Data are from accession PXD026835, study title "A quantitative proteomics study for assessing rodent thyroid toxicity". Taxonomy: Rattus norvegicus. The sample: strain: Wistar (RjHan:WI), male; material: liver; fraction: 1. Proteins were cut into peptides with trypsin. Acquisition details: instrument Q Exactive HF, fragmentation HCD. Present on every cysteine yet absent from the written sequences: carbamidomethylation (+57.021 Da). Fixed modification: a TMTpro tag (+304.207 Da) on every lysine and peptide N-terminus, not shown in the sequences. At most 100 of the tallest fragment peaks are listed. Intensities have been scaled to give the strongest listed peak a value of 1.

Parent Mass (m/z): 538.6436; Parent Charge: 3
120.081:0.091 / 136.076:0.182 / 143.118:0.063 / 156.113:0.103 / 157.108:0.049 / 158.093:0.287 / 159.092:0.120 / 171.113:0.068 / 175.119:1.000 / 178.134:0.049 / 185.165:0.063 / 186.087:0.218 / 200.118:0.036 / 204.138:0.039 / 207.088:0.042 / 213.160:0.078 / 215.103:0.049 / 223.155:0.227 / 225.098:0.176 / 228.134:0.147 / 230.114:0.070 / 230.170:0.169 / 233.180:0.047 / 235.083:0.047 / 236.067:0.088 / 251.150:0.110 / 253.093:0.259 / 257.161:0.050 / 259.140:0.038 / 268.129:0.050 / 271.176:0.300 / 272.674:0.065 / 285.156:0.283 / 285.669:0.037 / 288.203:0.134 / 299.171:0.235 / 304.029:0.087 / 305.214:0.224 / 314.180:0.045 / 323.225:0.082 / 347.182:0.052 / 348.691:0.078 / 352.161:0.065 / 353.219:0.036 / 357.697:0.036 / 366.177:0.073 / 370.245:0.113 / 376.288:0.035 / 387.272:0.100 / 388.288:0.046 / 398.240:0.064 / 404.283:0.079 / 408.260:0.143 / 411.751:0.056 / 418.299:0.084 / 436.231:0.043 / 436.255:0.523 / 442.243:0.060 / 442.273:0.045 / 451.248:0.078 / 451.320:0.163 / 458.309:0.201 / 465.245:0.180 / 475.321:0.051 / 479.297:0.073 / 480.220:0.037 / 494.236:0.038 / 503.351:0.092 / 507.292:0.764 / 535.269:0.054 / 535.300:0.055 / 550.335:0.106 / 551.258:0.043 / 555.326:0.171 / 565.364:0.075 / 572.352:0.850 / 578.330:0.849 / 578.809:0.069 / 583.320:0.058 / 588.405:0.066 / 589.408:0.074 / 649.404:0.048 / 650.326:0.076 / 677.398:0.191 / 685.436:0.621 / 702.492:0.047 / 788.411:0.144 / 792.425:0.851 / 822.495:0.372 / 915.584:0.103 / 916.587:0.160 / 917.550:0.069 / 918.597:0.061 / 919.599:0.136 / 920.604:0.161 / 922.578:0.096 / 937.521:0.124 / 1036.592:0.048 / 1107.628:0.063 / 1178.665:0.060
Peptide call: MAAVDHINAVLR (very high)
Chemical formula: C64[13C]7H121N19[15N]2O19S; Precursor error: +2.8 ppm; Explained intensity: 73%; Backbone bonds with an ion: 11 of 11; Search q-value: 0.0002; Precursor neutral mass: 1612.909 Da
Interpreted peaks: 175.119 -> y(1)+ | 288.203 -> y(2)+ | 387.272 -> y(3)+ | 458.309 -> y(4)+ | 572.352 -> y(5)+ | 685.436 -> y(6)+ | 822.495 -> y(7)+ | 411.751 -> y(7)++ | 937.521 -> y(8)+ | 1036.592 -> y(9)+ | 1107.628 -> y(10)+ | 1178.665 -> y(11)+ | 436.255 -> b(1)+ | 507.292 -> b(2)+ | 578.330 -> b(3)+ | 677.398 -> b(4)+ | 792.425 -> b(5)+ | 465.245 -> b(6)++ | 578.809 -> b(8)++ | 157.108 -> y(1)-H2O+ | 158.093 -> y(1)-NH3+ | 271.176 -> y(2)-NH3+ | 370.245 -> y(3)-NH3+ | 555.326 -> y(5)-NH3+ | 408.260 -> a(1)+ | 479.297 -> a(2)+ | 550.335 -> a(3)+ | 649.404 -> a(4)+ | 143.118 -> int. AV-CO | 171.113 -> int. AV | 185.165 -> int. VL-CO | 186.087 -> int. NA | 213.160 -> int. VL | 215.103 -> int. VD | 223.155 -> int. HI-CO | 225.098 -> int. DH-CO | 228.134 -> int. IN | 251.150 -> int. HI | 253.093 -> int. DH | 285.156 -> int. NAV | 299.171 -> int. INA | 352.161 -> int. VDH | 366.177 -> int. DHI | 398.240 -> int. INAV | 436.231 -> int. HINA | 480.220 -> int. DHIN | 305.214 -> cleaved tag